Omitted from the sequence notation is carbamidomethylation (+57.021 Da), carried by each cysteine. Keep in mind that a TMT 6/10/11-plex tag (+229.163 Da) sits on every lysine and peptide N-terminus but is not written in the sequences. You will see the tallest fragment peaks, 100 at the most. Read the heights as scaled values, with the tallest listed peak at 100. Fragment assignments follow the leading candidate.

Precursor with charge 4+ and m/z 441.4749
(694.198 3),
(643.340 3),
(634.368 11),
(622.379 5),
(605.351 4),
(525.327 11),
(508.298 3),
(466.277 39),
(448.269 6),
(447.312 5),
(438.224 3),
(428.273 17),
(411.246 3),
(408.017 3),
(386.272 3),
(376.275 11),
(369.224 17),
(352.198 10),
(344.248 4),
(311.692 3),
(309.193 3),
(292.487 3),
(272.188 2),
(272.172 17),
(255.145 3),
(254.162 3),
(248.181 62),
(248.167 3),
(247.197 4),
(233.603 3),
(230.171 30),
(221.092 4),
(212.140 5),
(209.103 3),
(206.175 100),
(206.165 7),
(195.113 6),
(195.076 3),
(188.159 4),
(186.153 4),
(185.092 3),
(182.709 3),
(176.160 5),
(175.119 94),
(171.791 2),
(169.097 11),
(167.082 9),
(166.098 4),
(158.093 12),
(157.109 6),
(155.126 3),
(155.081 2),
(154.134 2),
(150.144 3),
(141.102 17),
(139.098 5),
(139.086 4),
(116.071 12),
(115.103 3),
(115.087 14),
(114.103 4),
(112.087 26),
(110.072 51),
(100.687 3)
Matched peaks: imm R-NH3 112.087, y1-H2O 157.109, y1-NH3 158.093, y1 175.119, cleaved tag 230.171, y2-H2O 254.162, y2-NH3 255.145, y2 272.172, y3-NH3 352.198, y3 369.224, b1 386.272, y4-H2O 448.269, y4 466.277, y6 634.368
Candidates, best first:
1) RRRS(ph)PS(ph)PAPPPR | 99%
Elemental formula: C66[13C]4H122N25[15N]O23P2; Precursor error: -2.9 ppm; Share of listed intensity explained: 38%; Neutral mass: 1761.870 Da; Order not shown by the fragments: R2-S6, P7-A8

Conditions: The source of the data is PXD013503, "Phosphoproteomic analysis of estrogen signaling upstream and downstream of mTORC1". The biological material was derived from Homo sapiens. Sample conditions: strain: MCF-7; material: cells; mixed conditions: estrogen; estrogen plus rapamycin. Instrument of acquisition: Q Exactive.